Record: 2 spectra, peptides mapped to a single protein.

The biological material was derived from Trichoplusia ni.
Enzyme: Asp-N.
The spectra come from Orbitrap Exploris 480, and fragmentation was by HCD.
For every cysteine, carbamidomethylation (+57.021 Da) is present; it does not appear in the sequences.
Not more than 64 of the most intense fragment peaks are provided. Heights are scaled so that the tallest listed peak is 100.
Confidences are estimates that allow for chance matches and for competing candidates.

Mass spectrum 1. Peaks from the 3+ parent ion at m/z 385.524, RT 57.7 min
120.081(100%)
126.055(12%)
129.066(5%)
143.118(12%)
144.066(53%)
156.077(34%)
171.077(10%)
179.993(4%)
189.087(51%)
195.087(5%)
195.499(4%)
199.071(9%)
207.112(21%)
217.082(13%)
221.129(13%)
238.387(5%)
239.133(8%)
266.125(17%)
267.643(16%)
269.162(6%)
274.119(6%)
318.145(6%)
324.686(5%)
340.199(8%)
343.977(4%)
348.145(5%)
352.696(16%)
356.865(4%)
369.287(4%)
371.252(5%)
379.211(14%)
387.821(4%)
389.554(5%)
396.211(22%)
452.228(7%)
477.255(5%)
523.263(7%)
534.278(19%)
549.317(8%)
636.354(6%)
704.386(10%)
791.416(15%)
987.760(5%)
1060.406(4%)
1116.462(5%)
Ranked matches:
* DTFSGIGHALH	99%
Annotation: 120.081: F immonium, 156.077: y1, 189.087: a2, 195.087: int. GH, 199.071: b2-H2O, 217.082: b2, 239.133: y4^2, 266.125: int. GHA, 267.643: y5^2, 269.162: y2, 340.199: y3, 352.696: y7^2, 379.211: int. IGHA, 396.211: y8^2, 477.255: y4, 534.278: y5, 704.386: y7, 791.416: y8

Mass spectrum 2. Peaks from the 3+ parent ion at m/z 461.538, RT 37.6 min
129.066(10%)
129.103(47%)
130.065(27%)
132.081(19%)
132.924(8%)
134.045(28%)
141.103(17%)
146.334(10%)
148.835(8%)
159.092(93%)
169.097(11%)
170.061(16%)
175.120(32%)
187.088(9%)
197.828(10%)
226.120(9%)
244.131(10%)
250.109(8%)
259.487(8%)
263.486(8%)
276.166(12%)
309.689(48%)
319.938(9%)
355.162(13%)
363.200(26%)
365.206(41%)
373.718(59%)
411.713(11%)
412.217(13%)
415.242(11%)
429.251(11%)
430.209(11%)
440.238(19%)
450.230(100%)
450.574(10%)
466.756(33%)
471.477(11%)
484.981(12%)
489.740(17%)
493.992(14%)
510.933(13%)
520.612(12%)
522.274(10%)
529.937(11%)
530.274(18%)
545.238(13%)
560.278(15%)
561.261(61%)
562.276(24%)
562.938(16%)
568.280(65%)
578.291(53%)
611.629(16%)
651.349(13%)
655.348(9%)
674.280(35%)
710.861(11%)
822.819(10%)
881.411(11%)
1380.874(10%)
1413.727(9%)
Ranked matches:
* DKWDEMQSSTR	99%
Annotation: 159.092: W immonium, 175.120: y1, 226.120: b2-H2O, 244.131: b2, 276.166: y2, 363.200: y3, 430.209: b3, 450.230: y4, 545.238: b4, 560.278: y5-H2O, 561.261: y5-NH3, 578.291: y5, 674.280: b5

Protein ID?
Ankyrin-1-like isoform X1 (LOC113497879, A0A7E5VYS0).